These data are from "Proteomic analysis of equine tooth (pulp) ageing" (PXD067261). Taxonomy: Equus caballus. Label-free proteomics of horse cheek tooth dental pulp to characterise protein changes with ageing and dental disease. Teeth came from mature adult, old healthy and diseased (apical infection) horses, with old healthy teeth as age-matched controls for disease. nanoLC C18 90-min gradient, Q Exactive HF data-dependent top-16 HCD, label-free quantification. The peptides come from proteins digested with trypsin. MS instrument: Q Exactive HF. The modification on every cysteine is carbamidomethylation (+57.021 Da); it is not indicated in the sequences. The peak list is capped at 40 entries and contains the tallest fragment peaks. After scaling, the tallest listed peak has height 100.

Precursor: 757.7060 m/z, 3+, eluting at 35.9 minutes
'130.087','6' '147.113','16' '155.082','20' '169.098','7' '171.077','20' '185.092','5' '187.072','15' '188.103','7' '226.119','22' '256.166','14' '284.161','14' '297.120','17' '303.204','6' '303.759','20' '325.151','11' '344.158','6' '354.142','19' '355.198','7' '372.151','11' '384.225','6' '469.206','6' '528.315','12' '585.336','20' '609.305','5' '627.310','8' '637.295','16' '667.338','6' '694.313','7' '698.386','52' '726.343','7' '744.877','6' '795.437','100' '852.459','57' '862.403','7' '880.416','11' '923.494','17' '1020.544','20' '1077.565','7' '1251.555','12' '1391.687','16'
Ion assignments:
147.113 → y1
303.204 → y3
528.315 → y5
585.336 → y6
698.386 → y7
795.437 → y8
852.459 → y9
923.494 → y10
1020.544 → y11
1077.565 → y12
1391.687 → y16
744.877 → y17^2
187.072 → b2
372.151 → b5
726.343 → b9
880.416 → b11
1251.555 → b16
130.087 → y1-NH3
354.142 → b5-H2O
637.295 → b8-H2O
862.403 → b11-H2O
344.158 → a5
155.082 → int. GP
169.098 → int. PA
171.077 → int. P(+15.99)G
185.092 → int. AP(+15.99)
226.119 → int. PQ
284.161 → int. P(+15.99)GI
325.151 → int. GPP(+15.99)G
355.198 → int. AP(+15.99)GI
469.206 → int. PP(+15.99)GGSG
ID: GEGGAP(+15.99)GIAGPP(+15.99)GGSGPAGPP(+15.99)GPQGVK - likely, 65%
Precursor neutral mass: 2270.096 Da